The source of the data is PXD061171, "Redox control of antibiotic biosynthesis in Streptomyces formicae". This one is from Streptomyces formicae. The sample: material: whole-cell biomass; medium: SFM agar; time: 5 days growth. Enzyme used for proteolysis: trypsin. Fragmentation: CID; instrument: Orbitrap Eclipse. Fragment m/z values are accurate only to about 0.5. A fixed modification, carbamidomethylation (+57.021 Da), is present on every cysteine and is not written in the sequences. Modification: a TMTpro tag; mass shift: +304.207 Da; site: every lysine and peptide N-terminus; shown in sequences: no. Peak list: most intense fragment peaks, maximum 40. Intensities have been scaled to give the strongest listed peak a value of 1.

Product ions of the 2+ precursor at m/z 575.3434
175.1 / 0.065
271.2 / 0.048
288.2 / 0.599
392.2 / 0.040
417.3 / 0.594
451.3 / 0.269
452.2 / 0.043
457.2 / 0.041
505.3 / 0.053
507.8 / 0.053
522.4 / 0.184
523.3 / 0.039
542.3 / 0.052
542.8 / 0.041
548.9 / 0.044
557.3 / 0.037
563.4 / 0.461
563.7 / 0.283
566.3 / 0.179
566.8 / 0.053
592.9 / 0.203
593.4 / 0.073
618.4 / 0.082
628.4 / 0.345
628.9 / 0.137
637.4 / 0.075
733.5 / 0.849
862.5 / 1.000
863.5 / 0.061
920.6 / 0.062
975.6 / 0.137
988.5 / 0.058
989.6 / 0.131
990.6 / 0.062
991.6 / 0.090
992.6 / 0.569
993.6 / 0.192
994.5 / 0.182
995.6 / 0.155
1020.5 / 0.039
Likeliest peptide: SILDELR
Confidence in the match: 0.99
Modified residues: only the fixed ones
Formula: C44[13C]7H89N11[15N]2O16
Monoisotopic mass: 1148.6726 Da
Mass error: -0.3 ppm
Bonds covered: 6 of 6
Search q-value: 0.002
Source protein: Broad-specificity linear acyl-CoA dehydrogenase FadE5 (KY5_4145c, A0A291QCH4)
Protein positions: 40-46
Organism: Streptomyces formicae
Measured neutral mass: 1148.672 Da
Order not shown by the fragments: none
Labelled peaks: 175.1 y1+, 288.2 y2+, 417.3 y3+, 392.2 b1+, 505.3 b2+, 618.4 b3+, 733.5 b4+, 862.5 b5+, 975.6 b6+, 271.2 y2-NH3+, 628.4 y5-NH3+, 566.3 precursor-H2O++, 863.5 b5+ isotope